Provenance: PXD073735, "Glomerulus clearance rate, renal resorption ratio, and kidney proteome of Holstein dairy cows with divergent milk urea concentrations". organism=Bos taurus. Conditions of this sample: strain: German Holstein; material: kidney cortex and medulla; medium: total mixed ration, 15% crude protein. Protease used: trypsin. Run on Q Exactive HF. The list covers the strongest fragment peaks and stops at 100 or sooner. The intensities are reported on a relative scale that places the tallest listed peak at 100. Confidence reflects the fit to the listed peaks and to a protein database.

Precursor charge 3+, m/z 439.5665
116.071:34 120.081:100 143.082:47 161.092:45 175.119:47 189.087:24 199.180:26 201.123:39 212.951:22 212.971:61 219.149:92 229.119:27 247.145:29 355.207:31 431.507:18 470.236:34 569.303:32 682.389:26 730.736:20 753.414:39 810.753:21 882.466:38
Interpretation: STFVEALVDHAK (0.99)
Molecular formula: C59H93N15O19; Mass error: +0.3 ppm; Backbone bonds with an ion: 7 of 11; Source protein: Prosaposin (PSAP, P26779); Residues: 217-228; Species: Bos taurus; Precursor neutral mass: 1315.678 Da; Residues whose order the peaks leave open: S1-T2, F3-V4, H10-K12
Explained peaks: 355.207: y3+, 470.236: y4+, 569.303: y5+, 682.389: y6+, 753.414: y7+, 882.466: y8+, 189.087: b2+, 201.123: y2-NH3+, 161.092: a2+, 219.149: FV-CO internal, 229.119: VE internal, 247.145: FV internal, 120.081: imm F